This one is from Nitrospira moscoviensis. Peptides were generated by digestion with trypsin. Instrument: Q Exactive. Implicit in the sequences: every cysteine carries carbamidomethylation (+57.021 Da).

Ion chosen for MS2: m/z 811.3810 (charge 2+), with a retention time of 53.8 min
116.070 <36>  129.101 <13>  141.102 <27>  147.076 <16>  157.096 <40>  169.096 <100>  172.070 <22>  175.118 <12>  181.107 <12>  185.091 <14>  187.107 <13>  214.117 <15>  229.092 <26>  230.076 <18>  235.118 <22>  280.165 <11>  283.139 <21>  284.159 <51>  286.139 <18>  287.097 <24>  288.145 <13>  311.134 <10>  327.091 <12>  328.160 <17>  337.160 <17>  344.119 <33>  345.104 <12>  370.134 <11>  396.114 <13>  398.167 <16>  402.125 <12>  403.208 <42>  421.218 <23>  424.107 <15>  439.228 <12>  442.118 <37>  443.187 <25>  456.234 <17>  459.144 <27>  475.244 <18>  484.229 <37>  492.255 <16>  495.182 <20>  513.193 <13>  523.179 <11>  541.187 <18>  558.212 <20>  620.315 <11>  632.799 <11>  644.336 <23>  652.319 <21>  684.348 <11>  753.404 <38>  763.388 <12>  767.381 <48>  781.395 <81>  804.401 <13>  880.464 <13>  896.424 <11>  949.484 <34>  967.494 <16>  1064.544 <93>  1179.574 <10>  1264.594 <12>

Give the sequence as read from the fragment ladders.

Precursor m/z 811.3810 at 2+ works out to 1620.747 Da neutral mass.

In the y series, reading runs from the C-terminus and begins at water plus a proton (19.018):
y1 116.070: +97.052 = P
y2 187.107: +71.037 = A
y3 284.159: +97.052 = P
y4 421.218: +137.059 = H
y5 492.255: +71.037 = A
y6 620.315: +128.060 = Q
y7 767.381: +147.066 = F
y8 880.464: +113.083 = L/I
y9 967.494: +87.030 = S
y10 1064.544: +97.050 = P
y11 1179.574: +115.030 = D
MH+ exceeds the last y ion by 442.18, corresponding to an unassigned stretch

The b ions, taken from the N-terminus, build up from a proton (1.007):
b 157.096: +156.089 = a gap that fits R, or G + V (order open)
b 214.117: +57.021 = G
b 328.160: +114.043 = N
b 443.187: +115.027 = D
b 558.212: +115.025 = D

From these steps alone: <156.089>GNDDPSLFQAHPAP. Any L could be I.

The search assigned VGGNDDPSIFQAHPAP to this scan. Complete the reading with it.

The gap of 156.089 is VG, calculated 156.090.
Calculated mass 1620.753 Da; observed 1620.747 Da.

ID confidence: 99%
Matched peaks: y1+ at 116.07, a2+ at 129.10, b2+ at 157.10, y2-H2O+ at 169.10, y2+ at 187.11, b3+ at 214.12, GGN internal at 229.09, y3+ at 284.16, GND internal at 287.10, b4-NH3+ at 311.13, b4+ at 328.16, QAH internal at 337.16, GGND internal at 344.12, NDD internal at 345.10, GNDD internal at 402.13, y4-H2O+ at 403.21, y4+ at 421.22, b5+ at 443.19, y9-H2O++ at 475.24, FQAH internal at 484.23, y5+ at 492.26, b6-NH3+ at 541.19, b6+ at 558.21, y6+ at 620.32, PSIFQA internal at 644.34, y7+ at 767.38, y8+ at 880.46, y9-H2O+ at 949.48, y9+ at 967.49, y10+ at 1064.54, y11+ at 1179.57